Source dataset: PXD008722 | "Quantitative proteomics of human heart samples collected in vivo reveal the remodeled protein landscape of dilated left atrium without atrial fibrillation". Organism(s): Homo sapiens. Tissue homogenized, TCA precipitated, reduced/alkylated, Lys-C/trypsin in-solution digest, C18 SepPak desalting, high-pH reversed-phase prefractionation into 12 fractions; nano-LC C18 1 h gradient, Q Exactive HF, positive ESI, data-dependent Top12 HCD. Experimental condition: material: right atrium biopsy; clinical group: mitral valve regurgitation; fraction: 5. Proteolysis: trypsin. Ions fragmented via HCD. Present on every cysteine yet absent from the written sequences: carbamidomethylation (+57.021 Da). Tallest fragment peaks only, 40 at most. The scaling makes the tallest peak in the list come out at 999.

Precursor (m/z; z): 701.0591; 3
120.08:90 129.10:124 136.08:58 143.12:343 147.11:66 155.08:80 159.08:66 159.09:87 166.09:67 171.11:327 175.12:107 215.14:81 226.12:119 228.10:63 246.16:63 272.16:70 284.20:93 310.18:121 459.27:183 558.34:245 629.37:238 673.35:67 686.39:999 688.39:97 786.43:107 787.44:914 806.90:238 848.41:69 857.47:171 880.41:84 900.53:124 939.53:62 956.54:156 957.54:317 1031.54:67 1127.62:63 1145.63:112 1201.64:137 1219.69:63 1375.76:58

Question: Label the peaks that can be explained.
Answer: y1+ (175.12) | y2+ (246.16) | y4+ (459.27) | y5+ (558.34) | y6+ (629.37) | y7+ (686.39) | y8+ (787.44) | y9+ (900.53) | y10+ (957.54) | y12+ (1145.63) | b2+ (171.11) | b3+ (284.20) | b8+ (786.43) | b9+ (857.47) | b10+ (956.54) | b13+ (1201.64) | a2+ (143.12) | internal TG (159.08) | internal LT (215.14) | internal LTG (272.16)

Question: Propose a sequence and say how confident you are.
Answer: AVLTGTKDAVSTGLTGAVNVAR
Match probability: 99%